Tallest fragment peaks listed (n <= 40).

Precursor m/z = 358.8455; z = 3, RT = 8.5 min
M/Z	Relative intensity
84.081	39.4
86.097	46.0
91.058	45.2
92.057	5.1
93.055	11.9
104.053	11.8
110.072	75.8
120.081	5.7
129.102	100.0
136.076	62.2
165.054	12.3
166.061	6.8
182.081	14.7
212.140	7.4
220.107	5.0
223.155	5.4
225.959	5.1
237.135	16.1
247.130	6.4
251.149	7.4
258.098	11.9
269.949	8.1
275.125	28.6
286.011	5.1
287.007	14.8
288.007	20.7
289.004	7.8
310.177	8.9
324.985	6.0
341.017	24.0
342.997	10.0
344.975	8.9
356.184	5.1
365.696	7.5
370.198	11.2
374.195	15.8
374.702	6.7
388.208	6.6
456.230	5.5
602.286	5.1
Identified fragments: 84.08: imm. K-NH3; 86.10: imm. L/I; 104.05: imm. M; 110.07: imm. H; 136.08: imm. Y; 182.08: y1; 237.14: b2; 310.18: y2; 356.18: b3-H2O; 374.20: b3; 388.21: int. HHL
ID: VHHLMM[Oxidation]KY
Reliability: 0.50
Other possibilities: VHHLM[Oxidation]MKY 0.50
The doubt is over which residue is modified.

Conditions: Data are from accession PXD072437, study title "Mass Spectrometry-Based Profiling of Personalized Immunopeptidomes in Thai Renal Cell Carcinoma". The specimen is from Homo sapiens. Recorded for this sample: material: kidney tumour tissue; clinical group: renal cell carcinoma; extract: HLA class I immunopeptides (W6/32 immunoprecipitation); fraction: 1. The experiment did not involve protease digestion of the sample. The spectra were recorded on Q Exactive HF.